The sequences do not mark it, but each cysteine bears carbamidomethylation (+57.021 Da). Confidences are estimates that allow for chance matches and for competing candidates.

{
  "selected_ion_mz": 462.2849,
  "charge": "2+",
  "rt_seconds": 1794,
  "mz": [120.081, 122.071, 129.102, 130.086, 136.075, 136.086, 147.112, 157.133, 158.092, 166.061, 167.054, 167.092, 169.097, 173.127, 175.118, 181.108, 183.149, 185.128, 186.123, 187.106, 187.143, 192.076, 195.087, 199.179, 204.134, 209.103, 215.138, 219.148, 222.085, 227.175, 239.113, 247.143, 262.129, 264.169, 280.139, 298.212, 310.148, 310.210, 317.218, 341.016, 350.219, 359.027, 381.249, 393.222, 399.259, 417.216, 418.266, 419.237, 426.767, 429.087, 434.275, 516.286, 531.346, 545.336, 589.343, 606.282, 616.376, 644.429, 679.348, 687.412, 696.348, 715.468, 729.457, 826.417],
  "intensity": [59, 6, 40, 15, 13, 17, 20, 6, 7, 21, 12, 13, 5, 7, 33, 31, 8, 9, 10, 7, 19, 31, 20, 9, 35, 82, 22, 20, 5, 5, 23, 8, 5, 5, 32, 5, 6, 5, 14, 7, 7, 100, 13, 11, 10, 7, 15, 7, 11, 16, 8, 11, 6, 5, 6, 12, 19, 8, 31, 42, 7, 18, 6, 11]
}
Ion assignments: y1+ +K 147.112, y2+ +G 204.134, y3+ +L 317.218, y4+ +T 418.266, y5+ +I 531.346, y6+ +I 644.429, y7+ +A 715.468, y8++ +H 426.767, b2+ +AH 209.103, b3+ +A 280.139, b4+ +I 393.222, y1-H2O+ 129.102, y1-NH3+ 130.086, y2-H2O+ 186.123, y2-NH3+ 187.106, b3-H2O+ 262.129, b6-H2O+ 589.343, a2+ 181.108, int(AII) 298.212, int(AIIT) 399.259
Peptide matches:
* AHAIITLGK (very high)
PTMs: none | Precursor mass error: -5.1 ppm | Intensity explained: 35% | Backbone bonds with an ion: 8 of 8

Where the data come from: Sample organism: Mus musculus. Proteomic profiling of mouse male germ cells isolated at nine sub-stages of spermatogenesis, from spermatogonia through meiosis to round spermatids. Each sample's peptides were split into five high-pH fractions and each fraction was analysed three times. Conditions of this sample: material: male germ cells; fraction: fraction 5. Digested with trypsin. Instrument used: Q Exactive HF. Fragmentation used: HCD.